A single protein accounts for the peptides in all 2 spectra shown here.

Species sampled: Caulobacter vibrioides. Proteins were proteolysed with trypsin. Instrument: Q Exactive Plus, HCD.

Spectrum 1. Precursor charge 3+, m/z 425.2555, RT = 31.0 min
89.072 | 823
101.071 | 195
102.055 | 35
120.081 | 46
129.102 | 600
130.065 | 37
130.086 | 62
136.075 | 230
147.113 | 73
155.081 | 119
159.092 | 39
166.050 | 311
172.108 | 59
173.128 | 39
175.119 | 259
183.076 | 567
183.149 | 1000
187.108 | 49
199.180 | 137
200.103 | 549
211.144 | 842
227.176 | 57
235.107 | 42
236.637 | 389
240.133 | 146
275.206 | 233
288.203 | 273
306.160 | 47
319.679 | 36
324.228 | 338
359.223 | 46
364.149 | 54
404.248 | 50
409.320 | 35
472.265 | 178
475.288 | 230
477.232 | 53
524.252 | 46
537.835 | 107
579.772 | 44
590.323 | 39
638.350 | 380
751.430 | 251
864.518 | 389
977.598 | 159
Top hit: AQPLLIYAEKK
Probability: 0.99
Peaks accounted for:
101.07  immonium Q
102.06  immonium E
129.10  y1-H2O
130.09  y1-NH3
136.08  immonium Y
147.11  y1
172.11  a2
183.08  b2-NH3
200.10  b2
275.21  y2
319.68  y5(2+)
324.23  int(PLL)
364.15  int(YAE)
404.25  y3
475.29  y4
477.23  int(IYAE)
537.84  y9(2+)
638.35  y5
751.43  y6
864.52  y7
977.60  y8

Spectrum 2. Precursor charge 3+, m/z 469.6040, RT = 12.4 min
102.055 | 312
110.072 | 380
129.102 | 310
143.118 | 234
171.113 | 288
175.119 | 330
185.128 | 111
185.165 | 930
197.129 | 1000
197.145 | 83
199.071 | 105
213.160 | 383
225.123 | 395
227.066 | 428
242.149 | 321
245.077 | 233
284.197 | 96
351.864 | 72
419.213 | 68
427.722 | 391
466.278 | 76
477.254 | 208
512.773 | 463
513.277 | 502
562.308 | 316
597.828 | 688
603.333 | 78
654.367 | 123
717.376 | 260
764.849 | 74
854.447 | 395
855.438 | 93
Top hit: VLAVAVHNHYKR
Probability: 0.99
Peaks accounted for:
110.07  immonium H
143.12  int(AV-CO)
171.11  int(AV)
175.12  y1
185.13  int(LA)
185.17  a2
213.16  b2
242.15  int(AVA)
284.20  b3
419.21  y6-NH3(2+)
427.72  y6(2+)
466.28  y3
477.25  y7(2+)
512.77  y8(2+)
513.28  y8(2+)+i
562.31  y9(2+)
597.83  y10(2+)
603.33  y4
654.37  y11(2+)
717.38  y5
854.45  y6

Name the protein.
ATP-dependent Clp protease ATP-binding subunit ClpX (clpX, B8GX14).

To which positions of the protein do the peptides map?
VLAVAVHNHYKR (86-97), AQPLLIYAEKK (404-414).

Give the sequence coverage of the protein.
5% of the protein: 23 of 420 residues.